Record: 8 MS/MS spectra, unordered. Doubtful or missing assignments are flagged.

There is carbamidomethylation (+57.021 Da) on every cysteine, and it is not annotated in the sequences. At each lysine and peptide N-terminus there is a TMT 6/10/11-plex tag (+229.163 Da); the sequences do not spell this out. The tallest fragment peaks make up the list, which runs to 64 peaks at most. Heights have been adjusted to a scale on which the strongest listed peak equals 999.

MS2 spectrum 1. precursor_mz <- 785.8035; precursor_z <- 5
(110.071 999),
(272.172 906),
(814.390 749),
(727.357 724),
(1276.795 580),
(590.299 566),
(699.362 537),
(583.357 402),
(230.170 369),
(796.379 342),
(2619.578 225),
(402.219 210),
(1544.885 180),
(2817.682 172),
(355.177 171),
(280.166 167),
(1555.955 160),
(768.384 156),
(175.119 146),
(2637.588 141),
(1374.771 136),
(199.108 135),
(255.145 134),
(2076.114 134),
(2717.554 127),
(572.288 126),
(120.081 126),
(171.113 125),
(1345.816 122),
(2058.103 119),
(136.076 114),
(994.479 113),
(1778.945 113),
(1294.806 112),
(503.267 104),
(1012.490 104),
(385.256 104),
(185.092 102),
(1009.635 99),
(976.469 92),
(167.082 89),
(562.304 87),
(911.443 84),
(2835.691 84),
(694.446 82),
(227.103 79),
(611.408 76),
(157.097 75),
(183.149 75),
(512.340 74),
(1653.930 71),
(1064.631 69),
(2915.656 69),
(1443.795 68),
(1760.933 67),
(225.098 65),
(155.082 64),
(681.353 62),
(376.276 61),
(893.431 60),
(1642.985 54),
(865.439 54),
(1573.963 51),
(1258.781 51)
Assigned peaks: y1 (175.12), y2 (272.17), y3 (385.26), y5 (583.36), y10 (1374.77), b2 (402.22), b3 (503.27), b4 (590.30), b5 (727.36), b6 (814.39), b7 (911.44), b8 (1012.49), y2-NH3 (255.15), y7-H3PO4 (1009.64), y10-H3PO4 (1276.80), y11-H3PO4 (1443.80), y13-H3PO4 (1653.93), b4-H2O (572.29), b5-H2O^2+ (355.18), b6-H2O (796.38), b7-H2O (893.43), b8-H2O (994.48), b14-H2O (1778.95), b17-H3PO4 (2076.11), a4 (562.30), a5 (699.36), internal PG (155.08), internal SP-CO (157.10), internal SP-H2O (167.08), internal GI (171.11), internal SP (185.09), internal PT (199.11), internal SH (225.10), internal PGK (512.34), internal PGKV (611.41), imm H (110.07), cleaved tag (230.17)
Proposed peptide: GDTSHSPTPGKVSSPLS(ph)PLS(ph)PGIKS(ph)PTIPR
P(correct): 45%
Competing matches: GDTSHSPTPGKVSS(ph)PLSPLS(ph)PGIKS(ph)PTIPR (35%); GDTSHSPTPGKVS(ph)SPLSPLS(ph)PGIKS(ph)PTIPR (10%)
Localization is not certain.

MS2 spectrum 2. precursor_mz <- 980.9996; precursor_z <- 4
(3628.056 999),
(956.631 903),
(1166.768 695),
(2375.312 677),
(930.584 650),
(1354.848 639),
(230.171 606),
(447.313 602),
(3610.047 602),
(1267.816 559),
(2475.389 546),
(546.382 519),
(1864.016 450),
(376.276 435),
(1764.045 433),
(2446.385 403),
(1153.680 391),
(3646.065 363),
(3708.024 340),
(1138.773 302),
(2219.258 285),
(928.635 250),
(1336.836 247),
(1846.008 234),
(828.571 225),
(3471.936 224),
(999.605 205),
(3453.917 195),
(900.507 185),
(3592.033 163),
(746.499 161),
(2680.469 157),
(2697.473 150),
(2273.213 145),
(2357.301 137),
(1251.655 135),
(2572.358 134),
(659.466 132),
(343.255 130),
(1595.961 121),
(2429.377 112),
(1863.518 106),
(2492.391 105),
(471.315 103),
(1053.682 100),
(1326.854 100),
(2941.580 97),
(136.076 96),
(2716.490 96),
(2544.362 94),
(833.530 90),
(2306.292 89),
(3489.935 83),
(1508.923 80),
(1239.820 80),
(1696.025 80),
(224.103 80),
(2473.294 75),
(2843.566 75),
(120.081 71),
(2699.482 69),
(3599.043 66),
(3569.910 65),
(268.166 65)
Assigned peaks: y1 (376.28), y2 (447.31), y3 (546.38), y4 (659.47), y5 (746.50), y6 (833.53), y7 (930.58), y10 (1251.66), b1 (343.26), b2 (471.32), b3 (828.57), b4 (956.63), b5 (1053.68), b6 (1166.77), b7 (1267.82), b8 (1354.85), b10 (1508.92), b11 (1595.96), y8-H3PO4 (999.61), y10-H3PO4 (1153.68), b8-H2O (1336.84), b13-H3PO4 (1764.05), b17-H3PO4 (2219.26), b18-H3PO4 (2306.29), b19-H3PO4 (2473.29), b20-H3PO4 (2572.36), a4 (928.64), a6 (1138.77), a7 (1239.82), a8 (1326.85), cleaved tag (230.17)
Proposed peptide: LQKQPLTSPGSVS(ph)PSRDSS(ph)VPGS(ph)PSSIVAK
P(correct): 40%
Competing matches: LQKQPLTSPGSVS(ph)PSRDS(ph)SVPGS(ph)PSSIVAK (30%); LQKQPLTSPGSVS(ph)PS(ph)RDSSVPGS(ph)PSSIVAK (10%)
Localization is not certain.

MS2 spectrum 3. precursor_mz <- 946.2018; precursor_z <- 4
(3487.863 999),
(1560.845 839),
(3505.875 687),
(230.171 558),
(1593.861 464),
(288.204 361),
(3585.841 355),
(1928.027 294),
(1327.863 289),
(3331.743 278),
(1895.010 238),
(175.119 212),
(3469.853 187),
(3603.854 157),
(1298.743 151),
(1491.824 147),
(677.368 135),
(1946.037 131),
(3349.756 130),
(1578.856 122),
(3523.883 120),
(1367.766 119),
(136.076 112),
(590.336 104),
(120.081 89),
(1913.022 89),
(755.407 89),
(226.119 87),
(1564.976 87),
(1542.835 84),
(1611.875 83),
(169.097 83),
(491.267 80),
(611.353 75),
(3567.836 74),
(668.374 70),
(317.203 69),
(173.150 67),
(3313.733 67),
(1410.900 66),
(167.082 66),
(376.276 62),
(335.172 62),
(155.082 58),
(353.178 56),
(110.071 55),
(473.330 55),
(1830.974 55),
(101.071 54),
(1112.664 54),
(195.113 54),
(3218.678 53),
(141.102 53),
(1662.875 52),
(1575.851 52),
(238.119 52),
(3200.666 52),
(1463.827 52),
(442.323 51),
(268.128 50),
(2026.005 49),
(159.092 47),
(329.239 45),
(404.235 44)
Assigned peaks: y1 (175.12), y2 (288.20), y5 (611.35), y6 (668.37), y7 (755.41), y8 (1112.66), y9 (1298.74), b1 (317.20), b2 (404.24), b3 (491.27), b4 (590.34), b5 (677.37), b10 (1491.82), y10-H3PO4 (1367.77), y12-H3PO4 (1593.86), y16-H3PO4 (2026.01), b11-H3PO4 (1560.85), a10 (1463.83), imm W (159.09), cleaved tag (230.17)
Proposed peptide: SSSVSPSSWKS(ph)PPAS(ph)PES(ph)WKSGPPELR
P(correct): 80%

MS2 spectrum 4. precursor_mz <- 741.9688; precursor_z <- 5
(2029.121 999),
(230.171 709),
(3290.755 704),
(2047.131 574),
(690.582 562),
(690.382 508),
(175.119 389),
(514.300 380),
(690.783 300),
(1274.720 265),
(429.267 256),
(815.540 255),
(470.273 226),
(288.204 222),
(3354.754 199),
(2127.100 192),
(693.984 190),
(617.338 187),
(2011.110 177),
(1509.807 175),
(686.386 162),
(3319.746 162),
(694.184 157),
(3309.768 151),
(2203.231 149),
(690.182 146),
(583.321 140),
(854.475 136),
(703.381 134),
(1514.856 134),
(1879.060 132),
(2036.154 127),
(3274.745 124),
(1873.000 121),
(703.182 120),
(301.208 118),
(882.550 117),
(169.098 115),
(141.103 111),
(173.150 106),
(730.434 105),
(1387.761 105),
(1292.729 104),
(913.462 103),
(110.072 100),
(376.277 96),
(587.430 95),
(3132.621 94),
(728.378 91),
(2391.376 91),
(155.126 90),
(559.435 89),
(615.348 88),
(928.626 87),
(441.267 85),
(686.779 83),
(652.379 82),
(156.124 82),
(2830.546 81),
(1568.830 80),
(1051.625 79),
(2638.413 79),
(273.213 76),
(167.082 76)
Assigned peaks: y1 (175.12), y2 (288.20), y4 (514.30), y5 (615.35), y6 (686.39), y8 (854.48), b1 (301.21), b2 (429.27), b5 (728.38), b7 (913.46), a1 (273.21), cleaved tag (230.17)
Proposed peptide: AQPSDNAPAKGN(deam)KS(ph)PSPPDGS(ph)PAATPEIR
P(correct): 25%
Competing matches: AQPSDNAPAKGNKS(ph)PSPPDGS(ph)PAATPEIR via the M+1 peak (25%); AQPSDNAPAKGNKSPS(ph)PPDGS(ph)PAATPEIR via the M+1 peak (20%); AQPSDNAPAKGNKS(ph)PS(ph)PPDGSPAATPEIR via the M+1 peak (15%)

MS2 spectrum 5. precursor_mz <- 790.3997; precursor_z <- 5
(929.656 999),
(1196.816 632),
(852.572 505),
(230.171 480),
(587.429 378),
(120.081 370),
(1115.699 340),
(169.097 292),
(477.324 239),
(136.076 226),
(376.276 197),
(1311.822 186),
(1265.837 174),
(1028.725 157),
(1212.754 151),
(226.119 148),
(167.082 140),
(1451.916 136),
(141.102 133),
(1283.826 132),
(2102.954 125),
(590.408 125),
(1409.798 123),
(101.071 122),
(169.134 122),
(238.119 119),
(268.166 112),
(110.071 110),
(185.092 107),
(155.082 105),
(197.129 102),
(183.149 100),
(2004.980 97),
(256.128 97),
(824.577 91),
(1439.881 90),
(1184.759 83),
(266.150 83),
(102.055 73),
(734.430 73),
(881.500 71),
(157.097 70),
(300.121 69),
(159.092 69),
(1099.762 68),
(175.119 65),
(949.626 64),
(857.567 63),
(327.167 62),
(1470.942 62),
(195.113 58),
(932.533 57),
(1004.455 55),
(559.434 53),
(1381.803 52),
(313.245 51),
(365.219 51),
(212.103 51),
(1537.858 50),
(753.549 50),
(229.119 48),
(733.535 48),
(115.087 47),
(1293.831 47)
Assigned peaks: y1 (376.28), y2 (733.54), y4 (929.66), y5 (1028.73), y6 (1099.76), y7 (1196.82), b1 (587.43), b4 (852.57), b5 (949.63), b9 (1409.80), b10 (1537.86), y8-H3PO4 (1265.84), y9-H3PO4 (1451.92), b7-H3PO4 (1115.70), b8-H3PO4 (1212.75), b9-H3PO4 (1311.82), b10-H3PO4 (1439.88), a1 (559.43), a4 (824.58), a9 (1381.80), internal PA-CO (141.10), internal PA (169.10), internal PV-CO (169.13), internal PP (195.11), internal PV (197.13), internal PPA (266.15), internal PAV (268.17), internal PAVP (365.22), imm Q (101.07), imm W (159.09), cleaved tag (230.17)
Proposed peptide: KPPAPPS(ph)PVQSQS(ph)PS(ph)TNWS(ph)PAVPVKK
P(correct): 35%
Competing matches: KPPAPPS(ph)PVQS(ph)QS(ph)PSTNWS(ph)PAVPVKK (30%); KPPAPPS(ph)PVQS(ph)QSPS(ph)TNWS(ph)PAVPVKK (10%); KPPAPPS(ph)PVQSQS(ph)PST(ph)NWS(ph)PAVPVKK (10%)
Localization is not certain.

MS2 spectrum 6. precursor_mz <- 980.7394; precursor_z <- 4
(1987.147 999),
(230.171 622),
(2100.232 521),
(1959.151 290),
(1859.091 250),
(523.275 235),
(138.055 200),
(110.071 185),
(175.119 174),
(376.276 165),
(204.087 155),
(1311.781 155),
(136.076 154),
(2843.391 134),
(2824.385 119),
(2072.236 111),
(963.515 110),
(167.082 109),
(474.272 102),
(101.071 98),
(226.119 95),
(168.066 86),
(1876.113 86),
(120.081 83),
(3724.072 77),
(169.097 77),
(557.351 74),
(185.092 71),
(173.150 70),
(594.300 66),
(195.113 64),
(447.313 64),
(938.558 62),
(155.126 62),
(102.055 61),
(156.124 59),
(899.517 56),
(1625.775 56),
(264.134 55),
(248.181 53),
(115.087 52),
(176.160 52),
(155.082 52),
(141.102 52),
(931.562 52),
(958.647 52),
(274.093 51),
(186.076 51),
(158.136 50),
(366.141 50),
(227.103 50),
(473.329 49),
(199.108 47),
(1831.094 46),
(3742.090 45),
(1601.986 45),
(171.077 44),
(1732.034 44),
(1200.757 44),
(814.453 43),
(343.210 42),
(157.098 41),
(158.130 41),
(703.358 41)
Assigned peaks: y1 (175.12), y4 (523.28), b4 (931.56), b8 (1601.99), b10 (1859.09), b11 (1987.15), b12 (2100.23), a10 (1831.09), a11 (1959.15), a12 (2072.24), imm Q (101.07), imm E (102.06), imm H (110.07), cleaved tag (230.17)
Proposed peptide: TKQDLKAEEQQLPPPLSPPS(ph)PS(ph)T(ph)PNHR
P(correct): 25%
Competing matches: TKQDLKAEEQQLPPPLS(ph)PPS(ph)PST(ph)PNHR (25%); TKQDLKAEEQQLPPPLS(ph)PPSPS(ph)T(ph)PNHR (20%); TKQDLKAEEQQLPPPLS(ph)PPS(ph)PS(ph)TPNHR (10%)
Localization is not certain.

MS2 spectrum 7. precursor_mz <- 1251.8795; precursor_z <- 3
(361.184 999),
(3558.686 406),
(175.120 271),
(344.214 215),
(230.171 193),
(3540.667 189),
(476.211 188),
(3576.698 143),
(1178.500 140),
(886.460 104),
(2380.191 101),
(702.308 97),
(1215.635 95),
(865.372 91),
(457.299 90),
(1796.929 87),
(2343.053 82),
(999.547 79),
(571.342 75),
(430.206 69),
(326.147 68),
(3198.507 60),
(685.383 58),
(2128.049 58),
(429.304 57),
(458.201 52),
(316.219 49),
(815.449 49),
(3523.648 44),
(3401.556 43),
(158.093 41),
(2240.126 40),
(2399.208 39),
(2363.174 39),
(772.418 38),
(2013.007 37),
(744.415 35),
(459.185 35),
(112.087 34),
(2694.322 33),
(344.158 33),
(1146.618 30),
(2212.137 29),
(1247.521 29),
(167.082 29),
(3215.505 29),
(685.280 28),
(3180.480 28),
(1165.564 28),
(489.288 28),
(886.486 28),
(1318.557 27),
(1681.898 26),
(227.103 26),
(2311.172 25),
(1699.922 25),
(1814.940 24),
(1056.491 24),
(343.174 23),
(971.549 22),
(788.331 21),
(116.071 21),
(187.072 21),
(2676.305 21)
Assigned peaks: y1 (175.12), y3 (361.18), y4 (476.21), y6 (702.31), y7 (865.37), b1 (344.21), b2 (457.30), b3 (571.34), b4 (685.38), b5 (772.42), b6 (886.46), b7 (999.55), b8 (1146.62), b13 (1699.92), b14 (1814.94), y1-NH3 (158.09), y3-H2O (343.17), y3-NH3 (344.16), y4-H2O (458.20), y4-NH3 (459.19), y6-NH3 (685.28), b9-H2O (1215.64), b13-H2O (1681.90), b14-H2O (1796.93), b16-H2O (2013.01), b17-NH3 (2128.05), b18-H2O (2240.13), b19-H2O (2311.17), b26-H3PO4 (3180.48), a1 (316.22), a2 (429.30), a7 (971.55), internal GE (187.07), internal PE (227.10), imm R-NH3 (112.09), cleaved tag (230.17)
Proposed peptide: NLNNSNLFSPVNRDSENLAS(ph)PS(ph)EYPEN(deam)GER
P(correct): 90%
Backbone bonds with an ion: 15 of 29

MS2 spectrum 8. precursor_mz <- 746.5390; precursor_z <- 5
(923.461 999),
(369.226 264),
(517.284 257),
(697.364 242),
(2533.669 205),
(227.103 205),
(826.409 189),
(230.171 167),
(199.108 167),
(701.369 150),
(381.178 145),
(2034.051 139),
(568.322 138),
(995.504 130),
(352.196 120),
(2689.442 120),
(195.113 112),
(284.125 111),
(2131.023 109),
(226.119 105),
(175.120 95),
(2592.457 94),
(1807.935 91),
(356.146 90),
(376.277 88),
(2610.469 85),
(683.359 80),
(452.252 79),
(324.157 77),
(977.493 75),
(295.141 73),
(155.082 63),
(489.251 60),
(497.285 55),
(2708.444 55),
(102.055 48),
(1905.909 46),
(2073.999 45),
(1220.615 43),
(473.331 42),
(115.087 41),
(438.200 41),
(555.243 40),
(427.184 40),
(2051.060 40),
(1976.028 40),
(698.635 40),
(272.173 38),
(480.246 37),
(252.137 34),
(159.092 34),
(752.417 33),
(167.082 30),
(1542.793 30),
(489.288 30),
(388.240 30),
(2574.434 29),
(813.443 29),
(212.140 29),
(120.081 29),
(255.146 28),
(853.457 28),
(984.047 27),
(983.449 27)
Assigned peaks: y1 (175.12), y2 (272.17), y3 (369.23), y4 (497.29), y5 (568.32), y6 (697.36), y7 (826.41), y8 (923.46), b2 (388.24), b3 (517.28), b5 (701.37), y2-NH3 (255.15), y3-NH3 (352.20), b5-H2O (683.36), b9-H3PO4 (995.50), b11-H3PO4 (1220.62), a3 (489.29), internal PG (155.08), internal PP (195.11), internal EP-CO (199.11), internal PQ (226.12), internal EP (227.10), internal GPP (252.14), internal PEG (284.13), internal PPE (324.16), internal PEE (356.15), internal GPPE (381.18), internal PEEA (427.18), internal PPEGV (480.25), internal PEEAQ (555.24), imm E (102.06), cleaved tag (230.17)
Proposed peptide: GTEPSPGGT(ph)PQPS(ph)RPVS(ph)PAGPPEGVPEEAQPPR
P(correct): 80%

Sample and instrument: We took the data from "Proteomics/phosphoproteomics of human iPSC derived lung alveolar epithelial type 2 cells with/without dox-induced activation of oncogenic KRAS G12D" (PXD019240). The sample analysed here came from Homo sapiens. The digestion used trypsin. Spectrometer: Q Exactive HF-X. These are deconvoluted peaks, so an ion of higher charge, the precursor included, can appear at its 1+ m/z.